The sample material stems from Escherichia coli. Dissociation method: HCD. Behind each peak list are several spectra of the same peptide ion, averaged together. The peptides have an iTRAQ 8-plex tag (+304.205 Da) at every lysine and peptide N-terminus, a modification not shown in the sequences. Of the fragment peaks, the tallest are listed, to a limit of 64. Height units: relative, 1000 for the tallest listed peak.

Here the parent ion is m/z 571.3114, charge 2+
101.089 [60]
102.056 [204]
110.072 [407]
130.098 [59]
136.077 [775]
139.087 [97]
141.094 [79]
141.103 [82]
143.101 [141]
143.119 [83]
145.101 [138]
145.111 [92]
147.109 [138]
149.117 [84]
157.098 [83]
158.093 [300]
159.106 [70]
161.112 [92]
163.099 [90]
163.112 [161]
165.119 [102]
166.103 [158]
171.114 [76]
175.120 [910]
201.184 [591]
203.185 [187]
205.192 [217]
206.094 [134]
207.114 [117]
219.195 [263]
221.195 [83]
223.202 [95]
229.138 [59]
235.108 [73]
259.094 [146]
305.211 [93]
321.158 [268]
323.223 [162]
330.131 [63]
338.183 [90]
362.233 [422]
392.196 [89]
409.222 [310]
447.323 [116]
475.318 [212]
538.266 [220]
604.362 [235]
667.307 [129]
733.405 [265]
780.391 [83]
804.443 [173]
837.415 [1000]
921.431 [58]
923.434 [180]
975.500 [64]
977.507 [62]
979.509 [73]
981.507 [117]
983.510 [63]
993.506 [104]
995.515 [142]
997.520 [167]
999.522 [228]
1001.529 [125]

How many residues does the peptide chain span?
Number of residues: 7.

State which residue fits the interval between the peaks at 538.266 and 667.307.
Here the gap is 129.041, a match for glutamate (E) with its residue mass of 129.043.

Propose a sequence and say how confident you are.
GIEEAYR
Certainty: 0.99
Other contenders: none close

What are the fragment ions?
102.056 is Imm-E, 136.077 is Imm-Y, 158.093 is y(1)-NH3, 175.120 is y(1), 305.211 is cleaved tag, 321.158 is y(2)-NH3, 330.131 is internal EEA, 338.183 is y(2), 362.233 is b(1), 392.196 is y(3)-NH3, 409.222 is y(3), 447.323 is a(2), 475.318 is b(2), 538.266 is y(4), 604.362 is b(3), 667.307 is y(5), 733.405 is b(4), 780.391 is y(6), 804.443 is b(5)

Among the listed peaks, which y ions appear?
y1, y2, y3, y4, y5 and y6.

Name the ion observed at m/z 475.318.
m/z: 475.318 | Ion: b(2) | Description: the first 2 residues (GI), charge 1+

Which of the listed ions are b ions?
b1, b2, b3, b4 and b5.

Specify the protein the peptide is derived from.
DNA gyrase subunit A (gyrA, P0AES4), residues 228 to 234.